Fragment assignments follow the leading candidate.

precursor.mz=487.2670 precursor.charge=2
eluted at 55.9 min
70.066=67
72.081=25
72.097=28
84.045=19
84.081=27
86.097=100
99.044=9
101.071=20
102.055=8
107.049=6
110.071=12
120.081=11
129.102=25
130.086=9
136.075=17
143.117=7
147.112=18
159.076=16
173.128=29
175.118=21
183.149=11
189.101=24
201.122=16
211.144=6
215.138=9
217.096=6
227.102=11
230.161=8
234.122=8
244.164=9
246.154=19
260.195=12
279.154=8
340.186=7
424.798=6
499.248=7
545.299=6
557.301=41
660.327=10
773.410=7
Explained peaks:
ion	m/z
y1 +R	175.118
y2 +A	246.154
y5 +LAD	545.299
y6 +D	660.327
y7 +I	773.410
b2 +SL	201.122
a2	173.128
L/I immonium	86.097
Hits:
#1 SLIDLADAR (99%)
Elemental formula: C41H72N12O15
Mass error: -4.7 ppm
Source protein: tRNA-specific 2-thiouridylase MnmA (mnmA, A0A0K2G703)
Protein positions: 114-122
Protein's organism: Nitrospira moscoviensis
Observed mass: 972.519 Da

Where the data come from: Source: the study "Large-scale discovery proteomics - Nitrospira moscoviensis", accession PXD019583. Biological source: Nitrospira moscoviensis. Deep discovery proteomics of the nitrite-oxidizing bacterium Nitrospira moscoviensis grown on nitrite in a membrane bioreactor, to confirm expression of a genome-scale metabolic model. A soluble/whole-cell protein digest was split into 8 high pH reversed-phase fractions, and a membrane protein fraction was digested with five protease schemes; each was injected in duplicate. Digest: trypsin. The spectra were recorded on Q Exactive.